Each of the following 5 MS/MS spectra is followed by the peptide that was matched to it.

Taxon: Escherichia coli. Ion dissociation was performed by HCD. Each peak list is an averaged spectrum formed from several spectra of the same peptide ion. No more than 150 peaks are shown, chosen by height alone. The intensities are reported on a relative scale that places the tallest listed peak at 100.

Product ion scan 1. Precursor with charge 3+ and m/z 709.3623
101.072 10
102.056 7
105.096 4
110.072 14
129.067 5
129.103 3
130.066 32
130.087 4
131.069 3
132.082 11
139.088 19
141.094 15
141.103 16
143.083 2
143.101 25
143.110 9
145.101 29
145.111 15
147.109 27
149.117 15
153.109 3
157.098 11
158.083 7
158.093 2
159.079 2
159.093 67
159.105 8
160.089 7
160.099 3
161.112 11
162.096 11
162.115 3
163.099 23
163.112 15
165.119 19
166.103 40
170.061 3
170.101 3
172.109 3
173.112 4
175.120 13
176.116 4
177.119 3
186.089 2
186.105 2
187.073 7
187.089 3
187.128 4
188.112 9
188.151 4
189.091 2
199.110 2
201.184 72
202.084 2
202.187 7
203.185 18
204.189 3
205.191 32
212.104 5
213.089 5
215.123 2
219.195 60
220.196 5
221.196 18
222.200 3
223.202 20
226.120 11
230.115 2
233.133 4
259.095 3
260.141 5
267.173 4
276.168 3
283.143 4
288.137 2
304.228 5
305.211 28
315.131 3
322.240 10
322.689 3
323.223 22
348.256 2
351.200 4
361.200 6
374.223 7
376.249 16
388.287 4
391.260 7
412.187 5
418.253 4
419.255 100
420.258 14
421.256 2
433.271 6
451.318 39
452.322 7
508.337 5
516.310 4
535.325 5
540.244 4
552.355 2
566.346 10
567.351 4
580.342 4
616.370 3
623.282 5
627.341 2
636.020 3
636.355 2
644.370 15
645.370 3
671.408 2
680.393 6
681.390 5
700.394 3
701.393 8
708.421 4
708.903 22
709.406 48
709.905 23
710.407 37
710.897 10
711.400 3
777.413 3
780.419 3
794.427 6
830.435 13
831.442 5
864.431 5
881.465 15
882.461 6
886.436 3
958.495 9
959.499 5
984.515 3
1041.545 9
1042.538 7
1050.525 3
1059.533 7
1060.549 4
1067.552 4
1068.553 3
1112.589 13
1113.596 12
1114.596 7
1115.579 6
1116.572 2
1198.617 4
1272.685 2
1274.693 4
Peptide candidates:
  (itraq8)-NPQGEQTWSNNDK(itraq8) - 99%
Mods: an iTRAQ 8-plex tag on the N-terminus and an iTRAQ 8-plex tag on K13 | Formula: C76[13C]14H140N26[15N]2O31 | Theoretical neutral mass: 2125.0650 Da | Source protein: Hydrogenase-2 operon protein HybA (hybA, P0AAJ8) | Protein positions: 66-78
Explained peaks: 101.072 = immonium Q, 102.056 = immonium E, 159.093 = immonium W, 160.099 = immonium W M+1, 283.143 = int. PQG, 305.211 = intact tag, 315.131 = int. QGE, 391.260 = a(1), 412.187 = int. PQGE, 419.255 = b(1), 420.258 = b(1) M+1, 421.256 = b(1) M+2, 451.318 = y(1), 452.322 = y(1) M+1, 516.310 = b(2), 540.244 = int. PQGEQ, 566.346 = y(2), 567.351 = y(2) M+1, 616.370 = a(3), 627.341 = b(3)-NH3, 644.370 = b(3), 645.370 = b(3) M+1, 680.393 = y(3), 681.390 = y(3) M+1, 701.393 = b(4), 777.413 = y(4)-NH3, 794.427 = y(4), 830.435 = b(5), 831.442 = b(5) M+1, 864.431 = y(5)-NH3, 881.465 = y(5), 882.461 = y(5) M+1, 958.495 = b(6), 959.499 = b(6) M+1, 1041.545 = b(7)-H2O, 1042.538 = b(7)-H2O M+1, 1050.525 = y(6)-NH3, 1059.533 = b(7), 1060.549 = b(7) M+1, 1067.552 = y(6), 1068.553 = y(6) M+1

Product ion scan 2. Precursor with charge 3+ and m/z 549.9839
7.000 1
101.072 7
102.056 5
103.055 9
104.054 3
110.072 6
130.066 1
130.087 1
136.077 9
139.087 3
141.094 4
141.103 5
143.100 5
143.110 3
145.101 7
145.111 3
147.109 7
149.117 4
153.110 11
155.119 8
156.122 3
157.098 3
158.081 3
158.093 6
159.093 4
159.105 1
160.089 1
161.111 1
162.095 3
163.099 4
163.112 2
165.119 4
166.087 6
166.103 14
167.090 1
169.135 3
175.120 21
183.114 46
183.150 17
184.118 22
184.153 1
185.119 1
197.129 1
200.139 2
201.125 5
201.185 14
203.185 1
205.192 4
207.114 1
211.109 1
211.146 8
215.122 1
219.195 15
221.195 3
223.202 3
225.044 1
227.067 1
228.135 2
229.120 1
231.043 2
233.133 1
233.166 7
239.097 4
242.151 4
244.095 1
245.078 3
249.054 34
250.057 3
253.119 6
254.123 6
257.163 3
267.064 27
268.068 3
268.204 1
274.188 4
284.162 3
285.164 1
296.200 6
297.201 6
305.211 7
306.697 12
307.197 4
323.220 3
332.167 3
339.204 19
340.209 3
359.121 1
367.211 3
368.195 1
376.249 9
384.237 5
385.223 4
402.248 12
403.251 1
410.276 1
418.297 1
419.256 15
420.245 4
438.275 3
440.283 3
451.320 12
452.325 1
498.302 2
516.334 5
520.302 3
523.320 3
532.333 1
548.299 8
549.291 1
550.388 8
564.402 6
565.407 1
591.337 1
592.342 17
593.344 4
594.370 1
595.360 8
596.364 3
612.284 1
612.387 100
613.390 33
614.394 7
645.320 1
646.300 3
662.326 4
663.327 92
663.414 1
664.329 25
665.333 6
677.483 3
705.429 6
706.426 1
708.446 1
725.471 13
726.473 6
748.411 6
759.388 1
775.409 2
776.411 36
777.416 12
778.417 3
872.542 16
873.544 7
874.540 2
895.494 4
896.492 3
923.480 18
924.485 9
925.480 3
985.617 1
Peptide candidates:
  (itraq8)-NEDIFIPLQVR - 99%
Mods: an iTRAQ 8-plex tag on the N-terminus | Formula: C68[13C]7H122N19[15N]O21 | Theoretical neutral mass: 1646.9299 Da | Source protein: N-acetylmuramoyl-L-alanine amidase AmiC (amiC, P63883) | Protein positions: 239-249
Explained peaks: 101.072 = immonium Q, 102.056 = immonium E, 158.093 = y(1)-NH3, 175.120 = y(1), 183.150 = int. IP-CO, 184.153 = int. IP-CO M+1, 200.139 = int. QV-CO, 201.125 = int. DI-CO, 211.146 = int. IP, 227.067 = int. ED-H2O, 228.135 = int. QV, 229.120 = int. DI, 242.151 = int. LQ, 245.078 = int. ED, 257.163 = y(2)-NH3, 274.188 = y(2), 305.211 = intact tag, 306.697 = y(5) 2+, 307.197 = y(5) 2+ M+1, 339.204 = int. PLQ, 340.209 = int. PLQ M+1, 384.237 = y(3)-H2O, 385.223 = y(3)-NH3, 402.248 = y(3), 403.251 = y(3) M+1, 419.256 = b(1), 438.275 = int. PLQV, 498.302 = y(4)-NH3, 520.302 = a(2), 548.299 = b(2), 595.360 = y(5)-NH3, 596.364 = y(5)-NH3 M+1, 612.387 = y(5), 613.390 = y(5) M+1, 614.394 = y(5) M+2, 645.320 = b(3)-H2O, 646.300 = b(3)-NH3, 663.327 = b(3), 664.329 = b(3) M+1, 665.333 = b(3) M+2, 708.446 = y(6)-NH3, 725.471 = y(6), 726.473 = y(6) M+1, 748.411 = a(4), 759.388 = b(4)-NH3, 776.411 = b(4), 777.416 = b(4) M+1, 778.417 = b(4) M+2, 872.542 = y(7), 873.544 = y(7) M+1, 874.540 = y(7) M+2, 895.494 = a(5), 896.492 = a(5) M+1, 923.480 = b(5), 924.485 = b(5) M+1, 925.480 = b(5) M+2, 985.617 = y(8)

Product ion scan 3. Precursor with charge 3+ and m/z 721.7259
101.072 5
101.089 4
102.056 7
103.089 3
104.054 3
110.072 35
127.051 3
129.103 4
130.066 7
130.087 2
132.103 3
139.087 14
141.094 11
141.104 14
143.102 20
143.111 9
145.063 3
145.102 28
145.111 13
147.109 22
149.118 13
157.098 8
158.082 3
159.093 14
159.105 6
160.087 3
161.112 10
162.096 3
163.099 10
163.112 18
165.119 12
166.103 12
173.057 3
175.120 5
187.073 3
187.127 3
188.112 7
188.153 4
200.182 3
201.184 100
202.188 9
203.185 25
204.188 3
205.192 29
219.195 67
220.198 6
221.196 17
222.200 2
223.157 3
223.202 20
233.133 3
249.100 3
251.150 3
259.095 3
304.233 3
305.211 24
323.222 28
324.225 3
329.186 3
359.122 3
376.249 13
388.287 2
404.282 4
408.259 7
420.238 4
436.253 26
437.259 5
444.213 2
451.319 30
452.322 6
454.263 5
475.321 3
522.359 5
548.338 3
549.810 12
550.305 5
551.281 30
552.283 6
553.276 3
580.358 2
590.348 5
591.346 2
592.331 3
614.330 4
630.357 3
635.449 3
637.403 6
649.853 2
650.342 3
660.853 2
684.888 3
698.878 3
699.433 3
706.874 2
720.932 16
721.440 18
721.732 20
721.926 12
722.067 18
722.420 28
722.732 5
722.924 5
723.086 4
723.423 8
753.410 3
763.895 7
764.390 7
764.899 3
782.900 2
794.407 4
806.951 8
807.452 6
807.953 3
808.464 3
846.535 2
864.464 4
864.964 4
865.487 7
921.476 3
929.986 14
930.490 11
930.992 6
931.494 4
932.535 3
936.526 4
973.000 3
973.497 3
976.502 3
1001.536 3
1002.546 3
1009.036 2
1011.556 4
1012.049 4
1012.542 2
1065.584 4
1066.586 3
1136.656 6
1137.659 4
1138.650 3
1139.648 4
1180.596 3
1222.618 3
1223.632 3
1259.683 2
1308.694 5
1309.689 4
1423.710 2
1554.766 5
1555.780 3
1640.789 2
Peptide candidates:
  (itraq8)-MN(deam)K(itraq8)DEAGGNWK(itraq8) - 99%
Mods: an iTRAQ 8-plex tag on the N-terminus, deamidation on N2, an iTRAQ 8-plex tag on K3 and an iTRAQ 8-plex tag on K11 | Formula: C73[13C]21H151N24[15N]3O28S | Theoretical neutral mass: 2162.1558 Da | Source protein: UPF0337 protein YjbJ (yjbJ, P68206) | Protein positions: 1-11
Explained peaks: 102.056 = immonium E, 104.054 = immonium M, 159.093 = immonium W, 305.211 = intact tag, 408.259 = a(1), 436.253 = b(1), 437.259 = b(1) M+1, 451.319 = y(1), 452.322 = y(1) M+1, 549.810 = b(4) 2+, 550.305 = b(4) 2+ M+1, 551.281 = b(2), 552.283 = b(2) M+1, 614.330 = b(5) 2+, 637.403 = y(2), 649.853 = b(6) 2+, 706.874 = b(8) 2+, 721.732 = precursor 3+, 722.067 = precursor 3+ M+1, 763.895 = b(9) 2+, 764.390 = b(9) 2+ M+1, 764.899 = b(9) 2+ M+2, 806.951 = y(9) 2+, 807.452 = y(9) 2+ M+1, 807.953 = y(9) 2+ M+2, 808.464 = y(9) 2+ M+3, 864.464 = y(10) 2+, 864.964 = y(10) 2+ M+1, 865.487 = y(5), 936.526 = y(6), 1180.596 = y(8)

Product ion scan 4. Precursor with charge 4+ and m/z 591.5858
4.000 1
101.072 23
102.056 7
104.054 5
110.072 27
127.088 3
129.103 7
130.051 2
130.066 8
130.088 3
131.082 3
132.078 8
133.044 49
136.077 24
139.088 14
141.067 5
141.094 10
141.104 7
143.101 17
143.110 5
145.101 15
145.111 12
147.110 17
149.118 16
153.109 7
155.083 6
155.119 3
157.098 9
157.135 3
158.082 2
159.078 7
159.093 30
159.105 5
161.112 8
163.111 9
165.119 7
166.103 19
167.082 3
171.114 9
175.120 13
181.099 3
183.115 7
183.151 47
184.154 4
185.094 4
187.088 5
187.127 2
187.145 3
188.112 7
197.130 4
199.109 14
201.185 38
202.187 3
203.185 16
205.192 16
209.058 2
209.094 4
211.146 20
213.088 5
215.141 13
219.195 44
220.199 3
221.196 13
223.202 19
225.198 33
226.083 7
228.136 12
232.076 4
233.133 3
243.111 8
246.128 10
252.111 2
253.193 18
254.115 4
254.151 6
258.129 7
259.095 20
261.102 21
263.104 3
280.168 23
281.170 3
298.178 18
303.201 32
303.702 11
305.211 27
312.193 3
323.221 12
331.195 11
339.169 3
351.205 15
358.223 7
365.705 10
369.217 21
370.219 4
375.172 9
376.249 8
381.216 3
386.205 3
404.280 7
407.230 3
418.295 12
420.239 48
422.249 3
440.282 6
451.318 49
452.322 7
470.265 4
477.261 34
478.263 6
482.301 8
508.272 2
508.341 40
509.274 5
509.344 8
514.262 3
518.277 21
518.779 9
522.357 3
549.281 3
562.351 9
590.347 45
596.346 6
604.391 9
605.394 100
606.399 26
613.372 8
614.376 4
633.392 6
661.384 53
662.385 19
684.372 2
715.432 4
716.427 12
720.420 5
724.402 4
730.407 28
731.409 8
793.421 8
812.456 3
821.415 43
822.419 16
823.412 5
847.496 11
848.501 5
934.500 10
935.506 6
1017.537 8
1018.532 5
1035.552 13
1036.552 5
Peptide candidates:
  (itraq8)-N(deam)GLAC(cam)ITPISALNQPGK(itraq8) - 99%
Mods: an iTRAQ 8-plex tag on the N-terminus, deamidation on N1, carbamidomethylation on C5 and an iTRAQ 8-plex tag on K17 | Formula: C89[13C]14H175N27[15N]2O31S | Theoretical neutral mass: 2362.3140 Da | Source protein: Succinate dehydrogenase iron-sulfur subunit (sdhB, P07014) | Protein positions: 71-87
Explained peaks: 101.072 = immonium Q, 133.044 = immonium C(cam), 280.168 = int. PIS-H2O, 281.170 = int. PIS-H2O M+1, 298.178 = int. PIS, 303.201 = y(3) 2+, 303.702 = y(3) 2+ M+1, 305.211 = intact tag, 312.193 = int. ITP, 369.217 = int. PISA, 370.219 = int. PISA M+1, 375.172 = int. C(cam)IT, 386.205 = int. SALN, 420.239 = b(1), 451.318 = y(1), 452.322 = y(1) M+1, 477.261 = b(2), 478.263 = b(2) M+1, 482.301 = int. PISAL, 508.341 = y(2), 509.344 = y(2) M+1, 562.351 = a(3), 596.346 = int. PISALN, 605.394 = y(3), 606.399 = y(3) M+1, 633.392 = a(4), 661.384 = b(4), 662.385 = b(4) M+1, 715.432 = y(4)-H2O, 716.427 = y(4)-NH3, 793.421 = a(5), 821.415 = b(5), 822.419 = b(5) M+1, 823.412 = b(5) M+2, 847.496 = y(5), 848.501 = y(5) M+1, 934.500 = b(6), 935.506 = b(6) M+1, 1017.537 = b(7)-H2O, 1018.532 = b(7)-H2O M+1, 1035.552 = b(7), 1036.552 = b(7) M+1

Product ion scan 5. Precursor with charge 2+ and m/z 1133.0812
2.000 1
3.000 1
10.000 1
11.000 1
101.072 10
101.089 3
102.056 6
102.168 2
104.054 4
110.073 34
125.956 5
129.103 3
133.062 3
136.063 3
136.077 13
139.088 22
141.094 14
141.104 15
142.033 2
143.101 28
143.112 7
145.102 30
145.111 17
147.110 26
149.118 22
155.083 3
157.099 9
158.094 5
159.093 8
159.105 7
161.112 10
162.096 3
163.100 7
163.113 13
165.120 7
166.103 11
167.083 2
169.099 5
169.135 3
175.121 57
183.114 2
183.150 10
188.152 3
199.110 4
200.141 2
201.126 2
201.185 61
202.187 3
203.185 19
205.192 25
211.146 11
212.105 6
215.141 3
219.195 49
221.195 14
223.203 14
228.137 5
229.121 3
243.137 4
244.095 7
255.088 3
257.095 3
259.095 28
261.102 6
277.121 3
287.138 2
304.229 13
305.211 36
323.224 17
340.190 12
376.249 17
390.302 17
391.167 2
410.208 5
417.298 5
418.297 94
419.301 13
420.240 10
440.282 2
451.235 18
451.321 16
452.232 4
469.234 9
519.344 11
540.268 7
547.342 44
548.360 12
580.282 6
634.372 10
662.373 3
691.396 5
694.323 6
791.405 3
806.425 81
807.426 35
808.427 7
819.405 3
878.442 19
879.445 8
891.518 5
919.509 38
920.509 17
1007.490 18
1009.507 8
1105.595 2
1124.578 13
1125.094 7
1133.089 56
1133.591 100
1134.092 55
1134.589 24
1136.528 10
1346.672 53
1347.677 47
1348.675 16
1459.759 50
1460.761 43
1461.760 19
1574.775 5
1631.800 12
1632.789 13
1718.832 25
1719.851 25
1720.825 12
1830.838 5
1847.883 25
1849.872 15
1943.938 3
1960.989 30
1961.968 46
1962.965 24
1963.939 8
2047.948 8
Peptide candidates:
  (itraq8)-LESGDLPLEEALNEFER - 99%
Mods: an iTRAQ 8-plex tag on the N-terminus | Formula: C92[13C]7H157N24[15N]O35 | Theoretical neutral mass: 2264.1479 Da | Source protein: Exodeoxyribonuclease 7 small subunit (xseB, P0A8G9) | Protein positions: 25-41
Explained peaks: 102.056 = immonium E, 158.094 = y(1)-NH3, 175.121 = y(1), 183.150 = int. LP-CO, 200.141 = int. LN-CO, 201.126 = int. DL-CO, 211.146 = int. LP, 215.141 = int. LE-CO, 228.137 = int. LN, 229.121 = int. DL, 243.137 = int. LE, 244.095 = int. NE, 259.095 = int. EE, 277.121 = int. EF, 287.138 = y(2)-NH3, 305.211 = intact tag, 340.190 = int. PLE, 390.302 = a(1), 391.167 = int. NEF, 418.297 = b(1), 419.301 = b(1) M+1, 451.235 = y(3), 452.232 = y(3) M+1, 469.234 = int. PLEE, 519.344 = a(2), 540.268 = int. PLEEA, 547.342 = b(2), 580.282 = y(4), 634.372 = b(3), 691.396 = b(4), 694.323 = y(5), 806.425 = b(5), 807.426 = b(5) M+1, 808.427 = b(5) M+2, 878.442 = y(7), 879.445 = y(7) M+1, 891.518 = a(6), 919.509 = b(6), 920.509 = b(6) M+1, 1007.490 = y(8), 1124.578 = precursor-NH3 2+, 1125.094 = precursor-NH3 2+ M+1, 1133.089 = precursor 2+, 1133.591 = precursor 2+ M+1, 1134.092 = precursor 2+ M+2, 1134.589 = precursor 2+ M+3, 1136.528 = y(9), 1346.672 = y(11), 1347.677 = y(11) M+1, 1348.675 = y(11) M+2, 1459.759 = y(12), 1460.761 = y(12) M+1, 1461.760 = y(12) M+2, 1574.775 = y(13), 1631.800 = y(14), 1632.789 = y(14) M+1, 1718.832 = y(15), 1719.851 = y(15) M+1, 1830.838 = y(16)-NH3, 1847.883 = y(16), 1961.968 = b(15), 1962.965 = b(15) M+1, 1963.939 = b(15) M+2